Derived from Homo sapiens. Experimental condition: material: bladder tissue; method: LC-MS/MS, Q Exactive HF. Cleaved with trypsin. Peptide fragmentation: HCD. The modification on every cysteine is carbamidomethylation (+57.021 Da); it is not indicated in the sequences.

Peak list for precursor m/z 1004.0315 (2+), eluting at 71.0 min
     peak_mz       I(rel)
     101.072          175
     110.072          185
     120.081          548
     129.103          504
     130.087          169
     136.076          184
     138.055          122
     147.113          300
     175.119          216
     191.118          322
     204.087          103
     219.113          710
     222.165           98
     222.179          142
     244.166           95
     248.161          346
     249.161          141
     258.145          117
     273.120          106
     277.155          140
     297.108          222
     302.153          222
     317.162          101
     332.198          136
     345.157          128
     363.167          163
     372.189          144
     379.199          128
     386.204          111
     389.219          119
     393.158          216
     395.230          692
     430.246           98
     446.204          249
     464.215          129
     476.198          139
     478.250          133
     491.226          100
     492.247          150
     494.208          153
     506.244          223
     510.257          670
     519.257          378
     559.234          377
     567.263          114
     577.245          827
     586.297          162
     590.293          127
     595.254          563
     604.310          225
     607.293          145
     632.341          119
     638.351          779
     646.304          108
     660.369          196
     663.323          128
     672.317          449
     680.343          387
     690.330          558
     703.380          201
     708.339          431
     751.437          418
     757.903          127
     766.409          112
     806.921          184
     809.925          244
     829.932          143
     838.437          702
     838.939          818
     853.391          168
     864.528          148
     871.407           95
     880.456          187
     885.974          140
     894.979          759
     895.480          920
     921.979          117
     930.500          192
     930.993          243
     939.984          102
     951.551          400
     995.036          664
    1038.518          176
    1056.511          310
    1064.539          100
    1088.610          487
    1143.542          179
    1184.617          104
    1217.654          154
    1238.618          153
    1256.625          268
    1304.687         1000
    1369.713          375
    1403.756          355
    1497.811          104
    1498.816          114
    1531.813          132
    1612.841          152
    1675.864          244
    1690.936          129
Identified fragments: 147.113 y1+ +K, 248.161 y2+ +T, 395.230 y3+ +F, 510.257 y4+ +D, 638.351 y5+ +K, 751.437 y6+ +I, 864.528 y7+ +I, 951.551 y8+ +S, 1088.610 y9+ +H, 1217.654 y10+ +E, 1304.687 y11+ +S, 1403.756 y12+ +V, 1531.813 y13+ +Q, 766.409 y13++, 809.925 y14++ +S, 1675.864 y15+ +G, 838.437 y15++, 894.979 y16++ +I, 930.500 y17++ +A, 219.113 b2+ +FA, 332.198 b3+ +I, 389.219 b4+ +G, 604.310 b6+ +SQ, 703.380 b7+ +V, 1056.511 b10+ +SEH, 1143.542 b11+ +S, 1256.625 b12+ +I, 1369.713 b13+ +I, 1497.811 b14+ +K, 1612.841 b15+ +D, 806.921 b15++, 880.456 b16++ +F, 129.103 y1-H2O+, 130.087 y1-NH3+, 492.247 y4-H2O+, 757.903 y13-NH3++, 885.974 y16-H2O++, 586.297 b6-H2O+, 1238.618 b12-H2O+, 921.979 b17-H2O++, 191.118 a2+, 995.036 prec-H2O++, 258.145 int(IGS), 273.120 int(GSQ), 372.189 int(GSQV), 386.204 int(IGSQ), 101.072 Imm-Q, 110.072 Imm-H, 120.081 Imm-F, 838.939 y15++ 13C, 895.480 y16++ 13C, 1498.816 b14+ 13C
Sequence: FAIGSQVSEHSIIKDFTK
Match confidence: 99%
Mods: none | From protein: DNA replication licensing factor MCM5 (MCM5, P33992) | Position in protein: 683-700